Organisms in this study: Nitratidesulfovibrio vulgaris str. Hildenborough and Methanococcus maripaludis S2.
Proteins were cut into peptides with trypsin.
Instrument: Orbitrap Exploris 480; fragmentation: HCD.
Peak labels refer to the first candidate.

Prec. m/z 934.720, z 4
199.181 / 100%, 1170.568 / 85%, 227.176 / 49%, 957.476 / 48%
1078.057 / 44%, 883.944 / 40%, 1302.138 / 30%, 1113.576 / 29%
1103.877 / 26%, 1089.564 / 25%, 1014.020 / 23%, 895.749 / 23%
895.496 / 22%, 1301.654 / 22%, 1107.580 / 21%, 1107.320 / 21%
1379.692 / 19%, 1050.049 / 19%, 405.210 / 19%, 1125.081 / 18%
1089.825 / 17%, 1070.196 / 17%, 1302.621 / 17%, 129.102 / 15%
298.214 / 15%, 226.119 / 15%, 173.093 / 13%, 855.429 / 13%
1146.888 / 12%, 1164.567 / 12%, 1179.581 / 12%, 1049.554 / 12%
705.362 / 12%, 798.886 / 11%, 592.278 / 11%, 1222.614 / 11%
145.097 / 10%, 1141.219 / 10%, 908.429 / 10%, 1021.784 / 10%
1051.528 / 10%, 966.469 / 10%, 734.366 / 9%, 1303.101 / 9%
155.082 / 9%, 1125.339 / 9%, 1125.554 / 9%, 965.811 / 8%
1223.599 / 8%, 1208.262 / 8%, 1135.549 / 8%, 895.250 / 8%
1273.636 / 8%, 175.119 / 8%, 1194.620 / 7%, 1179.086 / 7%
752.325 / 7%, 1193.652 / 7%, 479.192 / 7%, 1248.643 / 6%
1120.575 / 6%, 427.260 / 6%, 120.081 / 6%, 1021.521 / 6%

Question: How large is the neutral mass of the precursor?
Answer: Evaluating 4 × (m/z − 1.00728) gives 3734.851 Da.

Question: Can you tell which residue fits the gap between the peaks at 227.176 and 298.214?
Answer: Observed difference: 71.038. Matching residue: alanine (A). Residue mass: 71.037.

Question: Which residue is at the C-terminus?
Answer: The residue is arginine (R).

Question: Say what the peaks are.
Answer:
175.119: y1+
405.210: y3+
734.366: y12++
798.886: y13++
883.944: y15++
957.476: y16++
1049.554: y18++
1078.057: y19++
1113.576: y20++
1179.086: y21++
1222.614: y22++
1301.654: y24++
965.811: y27+++
1070.196: y31+++
1103.877: y32+++
1146.888: y33+++
1170.568: y34+++
1208.262: y35+++
227.176: b2+
298.214: b3+
427.260: b4+
1379.692: b15+
855.429: b19++
1014.020: b22++
199.181: a2+
120.081: Imm-F
1050.049: y18++ isotope
1179.581: y21++ isotope

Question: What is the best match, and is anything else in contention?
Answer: IIAETGAGQHGVGTSMAGALFGLETEIFMGRLDTER
P(correct): 99%

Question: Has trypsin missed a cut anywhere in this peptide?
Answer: The sequence shows 1: after R31.

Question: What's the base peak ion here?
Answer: Ion a2+ is the peak at m/z 199.181: the first 2 residues (II), charge 1+, minus CO.

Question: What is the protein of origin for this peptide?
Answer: Tryptophan synthase beta chain (trpB, Q6LYI8, Methanococcus maripaludis), residues 105 to 140.

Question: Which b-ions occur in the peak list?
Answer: b2, b3, b4, b15, b19 and b22.